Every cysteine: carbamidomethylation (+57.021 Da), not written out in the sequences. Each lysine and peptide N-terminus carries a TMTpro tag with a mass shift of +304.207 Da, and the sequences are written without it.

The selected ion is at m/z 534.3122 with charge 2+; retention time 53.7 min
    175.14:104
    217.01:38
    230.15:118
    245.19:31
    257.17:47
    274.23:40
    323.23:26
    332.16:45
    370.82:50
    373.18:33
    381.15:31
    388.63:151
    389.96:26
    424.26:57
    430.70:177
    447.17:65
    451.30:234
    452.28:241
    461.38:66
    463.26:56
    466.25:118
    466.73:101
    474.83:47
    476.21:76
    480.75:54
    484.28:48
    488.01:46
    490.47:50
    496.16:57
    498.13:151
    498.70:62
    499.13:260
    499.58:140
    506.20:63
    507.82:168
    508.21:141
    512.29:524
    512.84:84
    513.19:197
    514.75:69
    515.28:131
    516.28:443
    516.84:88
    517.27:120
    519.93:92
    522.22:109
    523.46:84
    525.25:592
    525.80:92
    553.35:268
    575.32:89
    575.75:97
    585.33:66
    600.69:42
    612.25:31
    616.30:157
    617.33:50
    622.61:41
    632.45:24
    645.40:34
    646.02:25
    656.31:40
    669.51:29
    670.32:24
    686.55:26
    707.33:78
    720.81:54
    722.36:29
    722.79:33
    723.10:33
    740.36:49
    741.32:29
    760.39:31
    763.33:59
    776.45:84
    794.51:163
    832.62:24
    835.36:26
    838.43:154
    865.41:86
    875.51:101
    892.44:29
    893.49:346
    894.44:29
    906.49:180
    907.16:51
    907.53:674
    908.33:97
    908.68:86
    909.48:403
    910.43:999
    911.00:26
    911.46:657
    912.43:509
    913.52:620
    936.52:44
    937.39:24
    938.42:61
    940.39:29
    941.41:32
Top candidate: FTPGSVR - 95%
Error: +0.2 ppm
Matched intensity: 15%
Protein's organism: Streptomyces formicae
Precursor neutral mass: 1066.610 Da
Residues whose order the peaks leave open: P3-G4
Ions assigned:
175.14 → y(1)
274.23 → y(2)
515.28 → y(5)
616.30 → y(6)
452.28 → b(1)
553.35 → b(2)
707.33 → b(4)
794.51 → b(5)
893.49 → b(6)
257.17 → y(2)-NH3
632.45 → b(3)-H2O
776.45 → b(5)-H2O
875.51 → b(6)-H2O
424.26 → a(1)
617.33 → y(6) iso1
894.44 → b(6) iso1

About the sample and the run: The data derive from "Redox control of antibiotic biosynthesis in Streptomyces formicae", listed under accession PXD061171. The sample is from Streptomyces formicae. Recorded for this sample: material: whole-cell biomass; medium: SFM agar; time: 5 days growth. Proteins were subjected to digestion with trypsin. For these measurements the instrument was Orbitrap Eclipse and fragmentation was done by CID. Fragment masses are of low resolution, good to about 0.5 m/z.